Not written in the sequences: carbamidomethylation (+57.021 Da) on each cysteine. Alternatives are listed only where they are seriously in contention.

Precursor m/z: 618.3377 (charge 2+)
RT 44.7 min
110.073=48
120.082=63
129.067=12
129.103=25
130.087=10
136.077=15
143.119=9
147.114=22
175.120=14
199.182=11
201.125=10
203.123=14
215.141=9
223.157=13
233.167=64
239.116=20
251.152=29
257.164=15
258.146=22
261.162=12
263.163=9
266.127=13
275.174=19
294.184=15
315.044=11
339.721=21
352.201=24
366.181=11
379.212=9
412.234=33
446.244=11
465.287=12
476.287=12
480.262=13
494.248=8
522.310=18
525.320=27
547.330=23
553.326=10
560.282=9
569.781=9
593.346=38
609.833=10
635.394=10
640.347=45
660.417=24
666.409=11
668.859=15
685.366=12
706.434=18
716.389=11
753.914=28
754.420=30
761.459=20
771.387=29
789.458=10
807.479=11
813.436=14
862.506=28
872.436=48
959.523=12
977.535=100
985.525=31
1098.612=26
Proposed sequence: HLITMDLHQK
Probability: 0.50
Also possible: HIITMDLHQK [0.50]
Leucine and isoleucine cannot be told apart here.
Matched peaks for the first candidate: imm H = 110.07, y1-H2O = 129.10, y1-NH3 = 130.09, y1 = 147.11, a2 = 223.16, b2 = 251.15, y2-H2O = 257.16, y2-NH3 = 258.15, y2 = 275.17, int. DLH = 366.18, int. LHQ = 379.21, y3 = 412.23, b4 = 465.29, y4 = 525.32, y5 = 640.35, y6 = 771.39, y7 = 872.44, y8 = 985.53, y9 = 1098.61

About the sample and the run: Material from Homo sapiens was analysed. Fragmentation type: HCD.